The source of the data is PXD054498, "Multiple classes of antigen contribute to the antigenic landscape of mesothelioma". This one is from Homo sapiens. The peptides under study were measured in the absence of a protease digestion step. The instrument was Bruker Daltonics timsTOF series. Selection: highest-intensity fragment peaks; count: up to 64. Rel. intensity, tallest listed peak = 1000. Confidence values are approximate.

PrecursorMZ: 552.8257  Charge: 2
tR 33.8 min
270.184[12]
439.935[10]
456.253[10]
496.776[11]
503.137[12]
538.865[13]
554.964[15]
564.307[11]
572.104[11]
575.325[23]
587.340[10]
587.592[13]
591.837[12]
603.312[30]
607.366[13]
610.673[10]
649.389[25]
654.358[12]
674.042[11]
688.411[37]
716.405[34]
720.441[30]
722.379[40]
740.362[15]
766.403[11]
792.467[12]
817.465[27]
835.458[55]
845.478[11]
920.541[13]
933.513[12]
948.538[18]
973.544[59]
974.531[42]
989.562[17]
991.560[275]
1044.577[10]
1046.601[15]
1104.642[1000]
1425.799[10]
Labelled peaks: b2 (270.184); b4 (456.253); a5 (575.325); b5 (603.312); y5 (649.389); a6 (688.411); b6 (716.405); y6 (720.441); b7 (817.465); y7 (835.458); b8 (973.544); y8-NH3 (974.531); y8 (991.560); p (1104.642)
Best candidate: IRDAFLTRL
Confidence: 0.99
PTMs: none | Calculated monoisotopic mass: 1103.6451 Da | Error: -7.5 ppm | Share of listed intensity explained: 83% | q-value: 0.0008 | Protein match: Nucleoporin NUP188 (NUP188, Q5SRE5) | Protein positions: 897-905 | Organism: Homo sapiens | Precursor neutral mass: 1103.637 Da